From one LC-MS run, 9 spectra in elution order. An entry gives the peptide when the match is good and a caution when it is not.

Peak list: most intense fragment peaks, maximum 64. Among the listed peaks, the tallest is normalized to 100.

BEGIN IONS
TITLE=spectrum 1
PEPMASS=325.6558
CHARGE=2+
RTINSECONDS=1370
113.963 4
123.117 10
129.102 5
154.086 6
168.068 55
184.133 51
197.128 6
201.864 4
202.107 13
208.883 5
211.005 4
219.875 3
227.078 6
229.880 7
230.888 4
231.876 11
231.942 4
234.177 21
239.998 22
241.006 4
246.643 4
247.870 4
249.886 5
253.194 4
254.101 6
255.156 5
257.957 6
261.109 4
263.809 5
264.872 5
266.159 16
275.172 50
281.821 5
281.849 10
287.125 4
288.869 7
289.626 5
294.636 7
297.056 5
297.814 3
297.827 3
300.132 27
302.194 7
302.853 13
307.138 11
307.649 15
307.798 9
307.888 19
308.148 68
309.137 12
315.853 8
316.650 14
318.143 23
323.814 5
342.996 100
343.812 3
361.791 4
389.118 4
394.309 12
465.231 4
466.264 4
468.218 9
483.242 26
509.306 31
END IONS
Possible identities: unknown

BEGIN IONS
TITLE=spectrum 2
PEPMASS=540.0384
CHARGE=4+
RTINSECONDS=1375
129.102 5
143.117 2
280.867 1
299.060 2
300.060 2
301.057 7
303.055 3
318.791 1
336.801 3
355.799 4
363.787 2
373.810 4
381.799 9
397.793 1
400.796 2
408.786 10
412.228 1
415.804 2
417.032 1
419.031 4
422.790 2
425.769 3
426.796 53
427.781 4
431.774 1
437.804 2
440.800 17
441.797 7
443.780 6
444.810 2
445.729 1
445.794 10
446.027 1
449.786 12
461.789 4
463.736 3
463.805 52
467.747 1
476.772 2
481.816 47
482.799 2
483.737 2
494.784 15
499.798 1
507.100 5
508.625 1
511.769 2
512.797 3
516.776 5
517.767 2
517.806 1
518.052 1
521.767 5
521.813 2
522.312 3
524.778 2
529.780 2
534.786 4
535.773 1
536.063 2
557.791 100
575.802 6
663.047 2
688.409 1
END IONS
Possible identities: unknown

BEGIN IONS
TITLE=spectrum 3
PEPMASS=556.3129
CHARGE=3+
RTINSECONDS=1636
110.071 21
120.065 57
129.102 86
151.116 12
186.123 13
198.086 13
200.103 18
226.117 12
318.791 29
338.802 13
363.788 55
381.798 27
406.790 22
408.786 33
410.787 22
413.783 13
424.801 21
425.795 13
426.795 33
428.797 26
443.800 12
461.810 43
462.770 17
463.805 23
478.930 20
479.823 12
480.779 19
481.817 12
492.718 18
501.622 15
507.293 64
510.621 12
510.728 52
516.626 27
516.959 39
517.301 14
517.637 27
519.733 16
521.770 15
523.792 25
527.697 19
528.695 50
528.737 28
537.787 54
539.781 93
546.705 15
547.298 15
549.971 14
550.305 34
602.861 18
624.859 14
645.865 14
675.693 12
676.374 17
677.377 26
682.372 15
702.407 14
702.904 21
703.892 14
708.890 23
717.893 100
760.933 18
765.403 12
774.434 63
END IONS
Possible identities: {"GSAQVKGHGKKVADALT": "good, 90%"}
Modified residues: none
Formula: C71H123N23O23
Identified fragments:
- b15 2+, 717.893
- b16 2+, 774.434
- y1, 120.065
- precursor-H2O 3+, 550.305
- b15-H2O 2+, 708.890
- immonium H, 110.071
- b14 2+, 682.372
- b13 2+, 624.859
- b3-H2O, 198.086
- b8, 765.403

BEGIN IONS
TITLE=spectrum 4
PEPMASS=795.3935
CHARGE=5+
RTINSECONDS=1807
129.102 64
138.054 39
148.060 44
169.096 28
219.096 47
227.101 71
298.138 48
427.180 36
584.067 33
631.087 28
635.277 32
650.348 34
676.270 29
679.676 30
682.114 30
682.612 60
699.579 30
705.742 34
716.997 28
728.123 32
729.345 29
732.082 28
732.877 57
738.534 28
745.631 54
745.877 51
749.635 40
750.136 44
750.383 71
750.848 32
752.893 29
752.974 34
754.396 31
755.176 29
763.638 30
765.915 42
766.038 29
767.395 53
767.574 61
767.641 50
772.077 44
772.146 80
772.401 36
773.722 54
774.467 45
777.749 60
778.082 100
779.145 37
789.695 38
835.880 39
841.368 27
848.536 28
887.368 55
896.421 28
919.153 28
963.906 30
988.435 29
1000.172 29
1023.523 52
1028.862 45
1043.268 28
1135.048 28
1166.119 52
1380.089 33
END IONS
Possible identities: unassigned

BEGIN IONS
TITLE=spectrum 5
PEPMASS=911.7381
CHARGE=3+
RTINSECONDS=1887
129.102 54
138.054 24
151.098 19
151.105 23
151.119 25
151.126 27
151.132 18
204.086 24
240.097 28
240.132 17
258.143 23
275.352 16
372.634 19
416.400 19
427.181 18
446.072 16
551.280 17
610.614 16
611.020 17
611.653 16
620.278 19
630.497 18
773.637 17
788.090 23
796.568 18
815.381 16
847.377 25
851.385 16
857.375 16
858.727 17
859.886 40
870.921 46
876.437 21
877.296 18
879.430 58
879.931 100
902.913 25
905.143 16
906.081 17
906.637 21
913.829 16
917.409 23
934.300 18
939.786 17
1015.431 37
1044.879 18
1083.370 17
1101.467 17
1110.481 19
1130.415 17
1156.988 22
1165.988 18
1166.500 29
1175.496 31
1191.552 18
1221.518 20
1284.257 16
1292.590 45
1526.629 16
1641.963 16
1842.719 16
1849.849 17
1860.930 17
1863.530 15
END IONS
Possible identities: {"(ac)-SQKQEEENPAEETGEEKQDTQEK": "good, 90%"}
Modified residues: acetylation on the N-terminus
Formula: C109H173N31O51
Identified fragments:
- y1-H2O, 129.102
- y11, 1292.590
- y15 2+, 859.886
- b8, 1015.431
- b10-NH3, 1166.500
- b2-H2O, 240.097
- y2-H2O, 258.143
- b20-NH3 2+, 1156.988
- y7, 876.437
- y5, 620.278
- y19 2+, 1110.481
- y20-NH3 2+, 1165.988
- internal PAEE, 427.181
- y10, 1191.552
- y19-H2O 2+, 1101.467
- y15-NH3 2+, 851.385

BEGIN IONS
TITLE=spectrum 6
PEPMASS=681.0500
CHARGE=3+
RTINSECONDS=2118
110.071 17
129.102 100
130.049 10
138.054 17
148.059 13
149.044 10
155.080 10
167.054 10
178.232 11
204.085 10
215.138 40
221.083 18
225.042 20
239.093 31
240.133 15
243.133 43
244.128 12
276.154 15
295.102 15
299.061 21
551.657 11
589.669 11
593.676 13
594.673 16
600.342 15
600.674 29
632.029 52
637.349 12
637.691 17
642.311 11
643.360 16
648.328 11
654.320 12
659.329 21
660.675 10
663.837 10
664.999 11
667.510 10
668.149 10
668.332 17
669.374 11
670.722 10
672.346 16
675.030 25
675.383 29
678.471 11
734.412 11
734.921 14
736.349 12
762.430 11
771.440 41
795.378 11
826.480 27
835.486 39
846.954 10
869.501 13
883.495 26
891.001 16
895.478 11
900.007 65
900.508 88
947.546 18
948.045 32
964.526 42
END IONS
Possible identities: {"LEEKAVLRKERDNLAKE": "good, 90%"}
Modified residues: none
Formula: C87H153N27O29
Identified fragments:
- y15 2+ 13C, 900.508
- y15 2+, 900.007
- b2, 243.133
- y16 2+, 964.526
- y13 2+, 771.440
- a2, 215.138
- y14 2+, 835.486
- b16 2+ 13C, 948.045
- y15 3+ 13C, 600.674
- y14-H2O 2+, 826.480
- b15 2+, 883.495
- b16 2+, 947.546
- y15-H2O 2+, 891.001
- y15 3+, 600.342
- y2, 276.154
- b12 2+ 13C, 734.921
- y1, 148.059
- y13-H2O 2+, 762.430
- b12 2+, 734.412
- y1-H2O, 130.049

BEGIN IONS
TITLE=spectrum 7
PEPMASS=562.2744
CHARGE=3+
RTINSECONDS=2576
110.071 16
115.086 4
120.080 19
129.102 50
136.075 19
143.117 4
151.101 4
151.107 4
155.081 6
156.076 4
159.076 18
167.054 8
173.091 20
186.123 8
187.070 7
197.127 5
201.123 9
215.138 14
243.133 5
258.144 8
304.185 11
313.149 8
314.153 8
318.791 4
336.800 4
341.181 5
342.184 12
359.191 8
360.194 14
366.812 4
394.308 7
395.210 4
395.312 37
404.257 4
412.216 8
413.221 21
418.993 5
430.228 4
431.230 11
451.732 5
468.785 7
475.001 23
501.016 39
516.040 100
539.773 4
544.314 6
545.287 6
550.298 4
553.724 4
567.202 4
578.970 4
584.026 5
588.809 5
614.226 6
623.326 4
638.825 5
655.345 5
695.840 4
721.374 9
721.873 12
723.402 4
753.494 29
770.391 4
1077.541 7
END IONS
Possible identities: no peptide assigned

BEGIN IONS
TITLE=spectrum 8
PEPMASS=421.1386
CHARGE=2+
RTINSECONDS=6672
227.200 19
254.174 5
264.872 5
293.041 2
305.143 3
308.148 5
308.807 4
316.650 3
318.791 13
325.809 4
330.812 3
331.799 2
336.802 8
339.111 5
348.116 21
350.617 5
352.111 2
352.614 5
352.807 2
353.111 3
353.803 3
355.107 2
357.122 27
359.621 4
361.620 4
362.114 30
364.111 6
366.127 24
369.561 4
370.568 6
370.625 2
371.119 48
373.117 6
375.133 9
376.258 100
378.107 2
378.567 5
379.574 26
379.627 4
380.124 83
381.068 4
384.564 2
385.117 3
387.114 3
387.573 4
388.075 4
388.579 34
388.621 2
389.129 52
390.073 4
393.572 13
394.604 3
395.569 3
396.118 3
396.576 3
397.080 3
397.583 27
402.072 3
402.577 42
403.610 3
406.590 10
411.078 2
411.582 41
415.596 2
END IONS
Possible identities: no peptide assigned

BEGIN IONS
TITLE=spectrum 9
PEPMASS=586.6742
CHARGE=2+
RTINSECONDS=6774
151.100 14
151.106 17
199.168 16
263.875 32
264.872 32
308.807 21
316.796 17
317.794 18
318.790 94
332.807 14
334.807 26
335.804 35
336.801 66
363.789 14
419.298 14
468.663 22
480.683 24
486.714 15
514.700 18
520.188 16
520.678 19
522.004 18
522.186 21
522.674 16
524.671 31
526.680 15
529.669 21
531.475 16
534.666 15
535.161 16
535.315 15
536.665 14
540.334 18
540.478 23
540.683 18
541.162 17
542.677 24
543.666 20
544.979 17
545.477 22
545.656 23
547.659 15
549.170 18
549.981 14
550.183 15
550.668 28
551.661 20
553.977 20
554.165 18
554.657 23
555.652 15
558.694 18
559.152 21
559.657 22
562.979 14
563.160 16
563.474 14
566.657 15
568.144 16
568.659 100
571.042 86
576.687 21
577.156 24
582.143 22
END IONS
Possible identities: not identified

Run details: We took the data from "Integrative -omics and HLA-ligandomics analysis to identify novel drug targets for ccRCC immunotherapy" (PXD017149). The biological source of the sample is Homo sapiens. HLA ligandomics of clear cell renal cell carcinoma tumors, paired non-tumor kidney tissue and benign tissues was used to find tumor-exclusive HLA-presented peptides. These were intersected with ccRCC-enriched pathway genes from transcriptomics to propose immunotherapy targets. HLA class I (W6/32) and class II (Tü39, L243) peptide complexes immunoaffinity purified from tissue; peptides analysed by reversed-phase nanoLC-MS/MS on LTQ Orbitrap, five technical replicates per sample; Proteome Discoverer search, unspecific cleavage, 5% FDR. Experimental condition: material: tumor tissue; clinical group: clear cell renal cell carcinoma; extract: HLA class II peptides (Tü39 and L243 immunoprecipitation). The peptides under study were measured in the absence of a protease digestion step. Which instrument and fragmentation? LTQ Orbitrap and HCD.